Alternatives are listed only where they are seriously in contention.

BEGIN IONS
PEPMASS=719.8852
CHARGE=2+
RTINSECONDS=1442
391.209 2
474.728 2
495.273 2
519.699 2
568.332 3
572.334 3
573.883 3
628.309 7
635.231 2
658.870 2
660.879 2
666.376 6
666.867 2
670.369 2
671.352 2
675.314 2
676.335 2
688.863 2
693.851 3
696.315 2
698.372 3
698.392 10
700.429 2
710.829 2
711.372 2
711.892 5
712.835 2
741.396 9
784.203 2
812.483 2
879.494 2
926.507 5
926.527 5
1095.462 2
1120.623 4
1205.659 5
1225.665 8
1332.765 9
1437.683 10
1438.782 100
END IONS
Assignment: VNNK(+57.02)DLPSPIER (confidence 40%)
Neutral mass: 1437.756 Da
Fragment assignments: y(6) (698.392), y(8) (926.507), y(10) (1225.665), y(11)++ (670.369), b(5) (628.309), b(6) (741.396), b(4)-H2O (495.273), precursor-NH3++ (711.372), precursor (1438.782)

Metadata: Source organism: Arabidopsis thaliana. Conditions of this sample: material: seedlings; time: 10 days; extract: anti-GFP immunoprecipitation. Proteins were subjected to digestion with trypsin. Instrument: timsTOF Pro; fragmentation: CID.